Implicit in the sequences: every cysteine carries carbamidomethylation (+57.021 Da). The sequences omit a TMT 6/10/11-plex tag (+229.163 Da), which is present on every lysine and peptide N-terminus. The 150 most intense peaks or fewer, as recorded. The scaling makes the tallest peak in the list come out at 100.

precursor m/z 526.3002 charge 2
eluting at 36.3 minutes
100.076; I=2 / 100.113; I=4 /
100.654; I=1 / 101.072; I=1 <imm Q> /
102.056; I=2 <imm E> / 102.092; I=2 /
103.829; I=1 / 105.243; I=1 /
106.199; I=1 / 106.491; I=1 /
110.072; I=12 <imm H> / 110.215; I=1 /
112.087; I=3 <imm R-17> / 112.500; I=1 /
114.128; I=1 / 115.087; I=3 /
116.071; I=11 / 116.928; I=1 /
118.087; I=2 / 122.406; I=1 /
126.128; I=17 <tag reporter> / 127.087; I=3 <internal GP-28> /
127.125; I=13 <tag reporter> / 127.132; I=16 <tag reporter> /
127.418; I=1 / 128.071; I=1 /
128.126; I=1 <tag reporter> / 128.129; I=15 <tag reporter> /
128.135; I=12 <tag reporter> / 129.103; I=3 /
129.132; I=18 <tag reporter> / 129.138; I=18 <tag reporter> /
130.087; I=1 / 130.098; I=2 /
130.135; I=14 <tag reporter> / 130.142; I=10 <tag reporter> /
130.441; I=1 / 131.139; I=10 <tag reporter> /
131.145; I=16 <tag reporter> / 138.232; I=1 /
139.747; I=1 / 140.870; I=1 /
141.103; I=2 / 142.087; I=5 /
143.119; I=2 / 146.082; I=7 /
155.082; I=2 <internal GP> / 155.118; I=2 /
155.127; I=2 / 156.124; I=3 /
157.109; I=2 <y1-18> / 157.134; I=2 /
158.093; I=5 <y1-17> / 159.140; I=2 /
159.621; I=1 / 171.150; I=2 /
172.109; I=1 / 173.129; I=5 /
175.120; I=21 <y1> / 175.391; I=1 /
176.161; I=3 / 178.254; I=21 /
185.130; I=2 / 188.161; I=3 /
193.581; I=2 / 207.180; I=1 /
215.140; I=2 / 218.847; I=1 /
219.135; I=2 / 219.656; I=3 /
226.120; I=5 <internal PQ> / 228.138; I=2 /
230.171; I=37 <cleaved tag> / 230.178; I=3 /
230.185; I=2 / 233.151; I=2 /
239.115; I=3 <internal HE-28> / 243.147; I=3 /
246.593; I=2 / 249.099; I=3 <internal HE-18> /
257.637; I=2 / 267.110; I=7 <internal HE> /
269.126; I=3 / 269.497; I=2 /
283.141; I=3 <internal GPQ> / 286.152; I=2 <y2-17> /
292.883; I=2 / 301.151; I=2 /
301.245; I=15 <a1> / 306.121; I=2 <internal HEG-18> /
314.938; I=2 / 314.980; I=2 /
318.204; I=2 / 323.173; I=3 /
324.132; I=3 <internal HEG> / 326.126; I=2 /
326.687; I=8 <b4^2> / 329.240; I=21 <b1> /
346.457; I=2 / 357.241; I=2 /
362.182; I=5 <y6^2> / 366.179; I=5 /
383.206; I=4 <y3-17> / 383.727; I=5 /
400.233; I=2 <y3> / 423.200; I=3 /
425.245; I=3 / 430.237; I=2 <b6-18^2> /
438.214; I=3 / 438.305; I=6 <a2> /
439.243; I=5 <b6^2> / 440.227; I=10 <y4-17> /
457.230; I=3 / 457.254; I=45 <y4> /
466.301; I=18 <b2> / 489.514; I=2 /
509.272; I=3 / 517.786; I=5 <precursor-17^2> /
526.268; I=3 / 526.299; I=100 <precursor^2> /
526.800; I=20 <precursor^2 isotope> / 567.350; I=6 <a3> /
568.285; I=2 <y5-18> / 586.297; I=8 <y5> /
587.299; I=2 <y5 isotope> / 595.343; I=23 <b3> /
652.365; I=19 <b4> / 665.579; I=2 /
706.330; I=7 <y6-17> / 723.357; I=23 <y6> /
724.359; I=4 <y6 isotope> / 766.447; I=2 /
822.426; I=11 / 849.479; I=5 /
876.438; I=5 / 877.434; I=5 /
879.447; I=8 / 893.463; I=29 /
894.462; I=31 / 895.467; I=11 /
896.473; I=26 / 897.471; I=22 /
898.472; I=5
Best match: VHEGPQR, 0.95
Calculated mass: 1050.5773 Da
Precursor mass error: +8.1 ppm
Share of listed intensity explained: 64%
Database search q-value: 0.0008
From protein: Peptidase M24 (Dhaf_4587, B8FWU0)
Position in protein: 477-483
Precursor neutral mass: 1050.586 Da

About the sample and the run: Organism: Desulfitobacterium hafniense DCB-2. Sample details: strain: DCB-2; material: cells; extract: OFF-Gel peptide fraction; fraction: 09. The protein sample was treated with trypsin for digestion. Acquired on Orbitrap Fusion Lumos with HCD.